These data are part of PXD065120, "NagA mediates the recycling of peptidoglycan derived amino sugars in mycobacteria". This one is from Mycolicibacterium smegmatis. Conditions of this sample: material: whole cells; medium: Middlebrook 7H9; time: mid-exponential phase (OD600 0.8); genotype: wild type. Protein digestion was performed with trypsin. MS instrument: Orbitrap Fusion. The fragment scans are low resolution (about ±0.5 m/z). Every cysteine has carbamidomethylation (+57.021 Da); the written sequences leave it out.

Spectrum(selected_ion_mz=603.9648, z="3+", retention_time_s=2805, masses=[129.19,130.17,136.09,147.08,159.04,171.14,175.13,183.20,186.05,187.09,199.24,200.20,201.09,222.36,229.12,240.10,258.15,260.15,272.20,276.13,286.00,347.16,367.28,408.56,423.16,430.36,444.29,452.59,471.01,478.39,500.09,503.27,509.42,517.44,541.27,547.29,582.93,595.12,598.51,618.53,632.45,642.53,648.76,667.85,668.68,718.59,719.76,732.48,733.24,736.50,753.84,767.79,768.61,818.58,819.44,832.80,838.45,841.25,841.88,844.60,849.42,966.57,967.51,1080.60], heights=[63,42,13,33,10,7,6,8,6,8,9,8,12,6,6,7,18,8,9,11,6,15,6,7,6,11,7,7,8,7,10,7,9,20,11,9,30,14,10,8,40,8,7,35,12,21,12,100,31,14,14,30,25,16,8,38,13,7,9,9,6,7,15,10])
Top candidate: ARLDRYEEMVAEAEK (confidence 99%)
Modified residues: none; Chemical formula: C76H124N22O27S; Monoisotopic mass: 1808.8727 Da; Precursor error: -0.1 ppm; Bond coverage: 8 of 14; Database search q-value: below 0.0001; Source protein: Energy-dependent translational throttle protein EttA (ettA, I7FI28); Position in protein: 285-299; Taxon: Mycolicibacterium smegmatis; Order not shown by the fragments: A1-L3, D4-E8
Labelled peaks:
* 732.48 = b12²⁺
* 129.19 = y1-H2O
* 632.45 = b10²⁺
* 832.80 = b14²⁺
* 667.85 = b11²⁺
* 147.08 = y1
* 767.79 = b13²⁺
* 582.93 = b9²⁺
* 517.44 = b8²⁺
* 258.15 = y2-H2O
* 347.16 = y3
* 136.09 = immonium Y
* 276.13 = y2
* 547.29 = y5
* 171.14 = b3²⁺